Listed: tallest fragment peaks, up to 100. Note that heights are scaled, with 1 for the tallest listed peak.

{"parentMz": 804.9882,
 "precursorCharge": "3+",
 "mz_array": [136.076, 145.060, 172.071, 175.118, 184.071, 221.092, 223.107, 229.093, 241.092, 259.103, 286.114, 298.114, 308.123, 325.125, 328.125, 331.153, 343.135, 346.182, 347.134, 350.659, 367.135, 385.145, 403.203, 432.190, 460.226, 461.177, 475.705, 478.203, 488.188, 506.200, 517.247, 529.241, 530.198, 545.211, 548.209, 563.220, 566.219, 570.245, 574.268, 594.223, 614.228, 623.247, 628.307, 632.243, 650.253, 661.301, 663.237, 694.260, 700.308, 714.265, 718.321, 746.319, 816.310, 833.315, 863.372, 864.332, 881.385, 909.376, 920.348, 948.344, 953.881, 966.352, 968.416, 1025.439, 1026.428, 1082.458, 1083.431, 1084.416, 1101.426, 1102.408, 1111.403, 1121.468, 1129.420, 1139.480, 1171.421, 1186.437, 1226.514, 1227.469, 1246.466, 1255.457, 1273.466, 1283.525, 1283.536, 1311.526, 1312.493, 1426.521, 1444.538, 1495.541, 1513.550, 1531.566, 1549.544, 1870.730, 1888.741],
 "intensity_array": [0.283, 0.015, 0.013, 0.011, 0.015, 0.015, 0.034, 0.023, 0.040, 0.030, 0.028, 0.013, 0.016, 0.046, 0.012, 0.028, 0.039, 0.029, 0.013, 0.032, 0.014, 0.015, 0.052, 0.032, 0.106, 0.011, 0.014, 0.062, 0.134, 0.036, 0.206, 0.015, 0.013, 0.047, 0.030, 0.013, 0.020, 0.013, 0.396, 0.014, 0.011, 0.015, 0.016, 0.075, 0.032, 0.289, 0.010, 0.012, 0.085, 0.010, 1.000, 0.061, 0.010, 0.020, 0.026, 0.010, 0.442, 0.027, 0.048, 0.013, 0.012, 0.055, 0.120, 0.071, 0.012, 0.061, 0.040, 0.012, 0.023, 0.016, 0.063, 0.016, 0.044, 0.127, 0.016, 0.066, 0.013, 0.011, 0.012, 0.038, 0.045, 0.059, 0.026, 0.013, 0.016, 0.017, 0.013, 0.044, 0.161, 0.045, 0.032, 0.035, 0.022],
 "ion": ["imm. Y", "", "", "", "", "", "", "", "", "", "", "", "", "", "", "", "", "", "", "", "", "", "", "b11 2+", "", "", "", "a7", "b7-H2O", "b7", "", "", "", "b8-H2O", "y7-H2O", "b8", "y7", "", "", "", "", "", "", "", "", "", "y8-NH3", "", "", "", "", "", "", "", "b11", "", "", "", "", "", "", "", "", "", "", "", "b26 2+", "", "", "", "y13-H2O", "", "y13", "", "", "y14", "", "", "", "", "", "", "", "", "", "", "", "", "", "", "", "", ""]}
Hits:
1. GGYGGGGGGSRGSYGGGDGGYNGFGGDGG: fairly high, 90%
Chemical formula: C98H133N33O40 | Mass error: +1.7 ppm | Explained intensity: 16% | Backbone bonds with an ion: 7 of 28 | Order not fixed by the main ion series: G1-G7, G9-R11, G12-G15, G17-N22, G23-G26, D27-G29

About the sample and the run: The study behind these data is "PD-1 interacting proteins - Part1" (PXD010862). Biological source: Mus musculus. Recorded for this sample: material: CD4+ effector T cells; extract: Strep-Tactin affinity purification of PD-1 complexes. Peptides were generated by digestion with trypsin. Instrument for these spectra: Orbitrap Fusion Lumos. The software merged each recognised isotope cluster into one peak at charge 1.